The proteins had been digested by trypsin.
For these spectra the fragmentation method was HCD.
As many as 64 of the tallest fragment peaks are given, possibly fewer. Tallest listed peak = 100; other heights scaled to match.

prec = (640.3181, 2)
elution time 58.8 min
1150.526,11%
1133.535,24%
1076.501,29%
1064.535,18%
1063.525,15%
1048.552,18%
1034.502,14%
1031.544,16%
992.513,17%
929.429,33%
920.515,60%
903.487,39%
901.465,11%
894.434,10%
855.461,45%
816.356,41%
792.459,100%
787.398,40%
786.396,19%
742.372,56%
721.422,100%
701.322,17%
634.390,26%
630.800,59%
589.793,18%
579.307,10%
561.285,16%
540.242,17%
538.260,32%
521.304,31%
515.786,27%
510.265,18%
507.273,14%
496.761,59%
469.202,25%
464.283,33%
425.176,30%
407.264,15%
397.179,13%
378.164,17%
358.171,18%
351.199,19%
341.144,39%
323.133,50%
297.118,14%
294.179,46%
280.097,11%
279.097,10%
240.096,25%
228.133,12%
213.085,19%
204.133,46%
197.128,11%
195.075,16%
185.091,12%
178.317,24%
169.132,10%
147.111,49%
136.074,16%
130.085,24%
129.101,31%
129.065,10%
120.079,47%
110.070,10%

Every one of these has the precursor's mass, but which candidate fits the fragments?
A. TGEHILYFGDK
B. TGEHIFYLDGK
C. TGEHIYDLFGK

Option C: TGEHIYDLFGK. Matched b and y ion counts: 10 for A, 12 for B and 18 for C.

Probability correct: 0.99
Identified fragments:
m/z 110.07: immonium H
m/z 120.08: immonium F
m/z 129.10: y1-H2O
m/z 130.09: y1-NH3
m/z 136.07: immonium Y
m/z 147.11: y1
m/z 204.13: y2
m/z 351.20: y3
m/z 397.18: a4
m/z 425.18: b4
m/z 464.28: y4
m/z 496.76: y8++
m/z 510.27: a5
m/z 538.26: b5
m/z 561.29: y9++
m/z 579.31: y5
m/z 589.79: y10++
m/z 701.32: b6
m/z 742.37: y6
m/z 816.36: b7
m/z 855.46: y7
m/z 929.43: b8
m/z 992.51: y8
m/z 1076.50: b9
m/z 1133.54: b10